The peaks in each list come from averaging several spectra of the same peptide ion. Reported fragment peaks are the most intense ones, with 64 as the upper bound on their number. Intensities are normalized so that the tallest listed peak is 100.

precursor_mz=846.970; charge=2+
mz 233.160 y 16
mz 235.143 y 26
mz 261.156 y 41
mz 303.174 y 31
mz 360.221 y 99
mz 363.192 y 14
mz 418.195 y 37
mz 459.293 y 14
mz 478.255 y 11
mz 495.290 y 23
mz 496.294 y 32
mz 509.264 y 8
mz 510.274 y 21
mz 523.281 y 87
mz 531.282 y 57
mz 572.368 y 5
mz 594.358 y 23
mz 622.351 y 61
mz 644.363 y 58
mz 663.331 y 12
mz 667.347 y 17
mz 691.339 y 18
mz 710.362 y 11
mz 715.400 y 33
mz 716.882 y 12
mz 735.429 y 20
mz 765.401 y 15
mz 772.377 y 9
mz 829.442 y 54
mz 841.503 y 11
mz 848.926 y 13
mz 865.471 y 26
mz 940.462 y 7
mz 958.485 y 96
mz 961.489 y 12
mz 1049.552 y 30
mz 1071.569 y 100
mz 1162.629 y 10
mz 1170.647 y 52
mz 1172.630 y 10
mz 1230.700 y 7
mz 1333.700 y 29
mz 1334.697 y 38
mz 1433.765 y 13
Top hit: FLVYVLENAILDQR 99%
Formula: C79H125N19O22
Intensity explained: 79%
Bond coverage: 11 of 13
Order taken from the database: F1-L2, Q13-R14
Fragment annotation:
1071.569,y9
360.221,b3
958.485,y8
523.281,b4
622.351,b5
644.363,y5
531.282,y4
829.442,y7
1170.647,y10
261.156,b2
1334.697,y11 M+1
418.195,y3
715.400,y6
303.174,y2
1049.552,b9
1333.700,y11
495.290,a4
594.358,a5
735.429,b6
667.347,y11(2+)
233.160,a2
961.489,b8-NH3
716.882,y12(2+)
1162.629,b10
940.462,y8-H2O

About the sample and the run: Material from Zea mays was analysed. Fragmentation technique: CID.